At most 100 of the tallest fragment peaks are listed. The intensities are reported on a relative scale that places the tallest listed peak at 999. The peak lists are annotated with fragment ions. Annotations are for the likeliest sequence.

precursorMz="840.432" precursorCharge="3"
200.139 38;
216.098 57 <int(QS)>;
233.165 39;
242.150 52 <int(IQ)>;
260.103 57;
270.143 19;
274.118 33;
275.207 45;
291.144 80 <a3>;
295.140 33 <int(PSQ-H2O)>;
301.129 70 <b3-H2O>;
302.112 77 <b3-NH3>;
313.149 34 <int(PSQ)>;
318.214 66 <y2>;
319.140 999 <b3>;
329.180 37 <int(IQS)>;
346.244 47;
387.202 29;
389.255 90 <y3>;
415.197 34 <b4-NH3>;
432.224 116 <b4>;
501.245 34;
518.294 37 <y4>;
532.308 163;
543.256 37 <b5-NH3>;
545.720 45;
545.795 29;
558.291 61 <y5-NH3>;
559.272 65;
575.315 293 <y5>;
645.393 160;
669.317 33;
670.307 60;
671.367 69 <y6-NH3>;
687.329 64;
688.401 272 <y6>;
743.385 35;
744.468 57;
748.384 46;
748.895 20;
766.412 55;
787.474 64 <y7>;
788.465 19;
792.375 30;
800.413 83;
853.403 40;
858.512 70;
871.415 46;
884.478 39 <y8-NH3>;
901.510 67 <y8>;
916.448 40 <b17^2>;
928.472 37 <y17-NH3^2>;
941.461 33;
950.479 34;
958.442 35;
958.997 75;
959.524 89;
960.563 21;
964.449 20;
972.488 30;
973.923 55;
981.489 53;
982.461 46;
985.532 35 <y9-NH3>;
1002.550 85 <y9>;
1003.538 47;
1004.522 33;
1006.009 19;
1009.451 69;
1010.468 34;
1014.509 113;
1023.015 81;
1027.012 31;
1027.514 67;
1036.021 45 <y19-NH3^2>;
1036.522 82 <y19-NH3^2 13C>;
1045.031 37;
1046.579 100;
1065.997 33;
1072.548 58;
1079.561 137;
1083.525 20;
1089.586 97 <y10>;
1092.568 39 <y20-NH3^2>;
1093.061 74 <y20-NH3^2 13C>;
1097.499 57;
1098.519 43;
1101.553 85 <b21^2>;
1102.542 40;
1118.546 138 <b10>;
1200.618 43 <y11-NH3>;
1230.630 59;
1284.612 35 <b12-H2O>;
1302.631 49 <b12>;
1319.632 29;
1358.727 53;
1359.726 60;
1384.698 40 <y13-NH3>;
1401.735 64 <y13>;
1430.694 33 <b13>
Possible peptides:
  NGFIQSLKDDPSQSTNVLGEAK(carb)K	0.90
Modified residues: carbamylation on K22
Monoisotopic mass: 2518.2663 Da
Intensity explained: 54%
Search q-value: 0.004
Protein: Immunoglobulin G-binding protein A (spa, P38507)
Taxon: Staphylococcus aureus
Neutral mass: 2518.274 Da
Residues the ladder does not order: N1-F3, Q5-D10, P11-S12, K22-K23

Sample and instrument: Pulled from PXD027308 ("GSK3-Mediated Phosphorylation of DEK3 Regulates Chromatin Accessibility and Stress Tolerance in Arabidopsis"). Species of origin: Arabidopsis thaliana. The sample: material: seedling nuclei; time: 10 days old; genotype: DEK3-GFP wild type; treatment: GFP immunoprecipitation; extract: anti-GFP pull-down of cross-linked nuclear extract. Cleaved with trypsin. Fragmentation by HCD; spectra measured on Q Exactive.